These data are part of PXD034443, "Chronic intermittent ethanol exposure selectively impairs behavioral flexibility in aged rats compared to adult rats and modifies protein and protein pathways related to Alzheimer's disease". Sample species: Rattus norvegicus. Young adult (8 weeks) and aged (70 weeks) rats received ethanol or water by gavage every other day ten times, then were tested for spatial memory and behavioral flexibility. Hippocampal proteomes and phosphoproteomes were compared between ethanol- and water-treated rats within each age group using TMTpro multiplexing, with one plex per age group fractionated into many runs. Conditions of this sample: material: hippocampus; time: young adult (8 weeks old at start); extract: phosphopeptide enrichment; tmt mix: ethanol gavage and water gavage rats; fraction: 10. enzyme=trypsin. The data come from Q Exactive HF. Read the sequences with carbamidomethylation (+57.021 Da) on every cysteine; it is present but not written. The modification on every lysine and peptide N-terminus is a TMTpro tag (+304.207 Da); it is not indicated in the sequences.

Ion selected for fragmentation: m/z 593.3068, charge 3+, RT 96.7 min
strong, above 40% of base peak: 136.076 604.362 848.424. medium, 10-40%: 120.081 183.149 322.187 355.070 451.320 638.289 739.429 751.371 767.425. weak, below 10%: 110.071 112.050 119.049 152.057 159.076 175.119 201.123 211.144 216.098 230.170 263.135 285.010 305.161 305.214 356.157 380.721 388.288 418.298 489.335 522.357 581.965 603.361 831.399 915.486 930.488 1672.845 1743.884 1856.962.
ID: LADYYPINSDFR (confident)
Molecular formula: C76[13C]7H121N17[15N]2O24
Calculated monoisotopic mass: 1776.9007 Da
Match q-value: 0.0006
Observed mass: 1776.899 Da
Fragment ions:
120.081: F immonium
136.076: Y immonium
175.119: y1+
183.149: int PI-CO
211.144: int PI
305.161: y2-NH3+
305.214: cleaved tag
322.187: y2+
418.298: b1+
489.335: b2+
604.362: b3+
638.289: y5+
739.429: a4+
751.371: y6+
767.425: b4+
831.399: y7-NH3+
848.424: y7+
930.488: b5+